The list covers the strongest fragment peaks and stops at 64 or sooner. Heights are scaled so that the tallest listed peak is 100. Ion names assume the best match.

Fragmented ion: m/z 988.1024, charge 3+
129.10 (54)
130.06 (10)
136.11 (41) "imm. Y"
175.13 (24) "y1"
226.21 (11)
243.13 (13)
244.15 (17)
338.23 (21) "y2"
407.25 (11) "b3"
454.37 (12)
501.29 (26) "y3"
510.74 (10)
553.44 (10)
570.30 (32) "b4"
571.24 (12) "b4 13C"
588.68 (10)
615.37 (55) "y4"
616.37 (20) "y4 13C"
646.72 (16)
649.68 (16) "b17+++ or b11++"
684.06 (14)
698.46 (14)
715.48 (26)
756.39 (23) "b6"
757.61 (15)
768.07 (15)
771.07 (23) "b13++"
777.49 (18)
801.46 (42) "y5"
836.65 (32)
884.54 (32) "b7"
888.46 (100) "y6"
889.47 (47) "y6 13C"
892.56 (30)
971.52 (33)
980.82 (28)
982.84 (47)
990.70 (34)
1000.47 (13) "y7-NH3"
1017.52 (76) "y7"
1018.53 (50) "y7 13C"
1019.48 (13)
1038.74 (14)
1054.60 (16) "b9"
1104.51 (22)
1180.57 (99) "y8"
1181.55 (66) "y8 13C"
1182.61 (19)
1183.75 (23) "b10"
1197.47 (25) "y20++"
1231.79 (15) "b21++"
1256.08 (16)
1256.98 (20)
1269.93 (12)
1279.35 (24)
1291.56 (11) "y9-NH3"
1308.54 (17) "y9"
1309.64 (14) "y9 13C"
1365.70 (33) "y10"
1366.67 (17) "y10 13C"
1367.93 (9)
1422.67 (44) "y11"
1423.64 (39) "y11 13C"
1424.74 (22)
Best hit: YDKYGEKGLEDNQGGQYESWNYYR
Estimated confidence: 0.99
Modifications: none; Chemical formula: C132H180N34O45; Monoisotopic mass: 2961.2842 Da; Mass error: +0.4 ppm; Explained intensity: 63%; Bonds covered: 17 of 23; From protein: DnaJ homolog subfamily C member 10 (DNAJC10, Q8IXB1); Stretches of unproven order: Y1-K3, G5-E6, G8-L9, D11-Q13

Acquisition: Sample organism: Homo sapiens. The sample: strain: HEK293T; material: cells; extract: GFP-Trap immunoprecipitate, on-bead tryptic digest. Protease: trypsin. MS instrument: Orbitrap Fusion | fragmentation: HCD. Fragment tolerance: 0.5 m/z.